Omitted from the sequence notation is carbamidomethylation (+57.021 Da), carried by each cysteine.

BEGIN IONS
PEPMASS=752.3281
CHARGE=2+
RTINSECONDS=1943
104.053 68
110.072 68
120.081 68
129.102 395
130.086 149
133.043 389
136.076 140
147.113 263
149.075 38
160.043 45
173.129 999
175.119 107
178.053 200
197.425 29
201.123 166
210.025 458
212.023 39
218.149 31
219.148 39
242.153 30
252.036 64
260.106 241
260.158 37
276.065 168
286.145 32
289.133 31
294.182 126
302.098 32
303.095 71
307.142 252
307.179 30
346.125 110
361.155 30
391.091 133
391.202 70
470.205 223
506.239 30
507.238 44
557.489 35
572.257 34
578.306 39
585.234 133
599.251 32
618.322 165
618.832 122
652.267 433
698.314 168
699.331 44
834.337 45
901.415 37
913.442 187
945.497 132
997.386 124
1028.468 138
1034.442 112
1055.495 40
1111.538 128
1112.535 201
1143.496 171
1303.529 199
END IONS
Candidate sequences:
1. SLCDDSKLDYCK	near certain, 99%
PTMs: only the fixed ones; Calculated monoisotopic mass: 1502.6381 Da; Precursor error: +2.3 ppm; Matched intensity: 61%; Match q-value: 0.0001; Observed mass: 1502.642 Da; Order not fixed by the main ion series: S1-L2, S6-K7
Peak annotations:
y1 147.113
y2 307.142
y3 470.205
y4 585.234
y5 698.314
y7 913.442
y8 1028.468
y9 1143.496
y9++ 572.257
y10 1303.529
y10++ 652.267
b2 201.123
b3 361.155
b9 1034.442
b10++ 599.251
y1-H2O 129.102
y1-NH3 130.086
y2-H2O 289.133
b8-H2O 901.415
a2 173.129
CD internal 276.065
CDD internal 391.091
immonium C(cam) 133.043
immonium Y 136.076

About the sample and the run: Sample conditions: organism: human gut metagenome; material: feces; clinical group: healthy; extract: protein fraction from sequential DNA/RNA/protein extraction, in-gel tryptic digest. The proteins had been digested by trypsin. For these measurements the instrument was Q Exactive HF.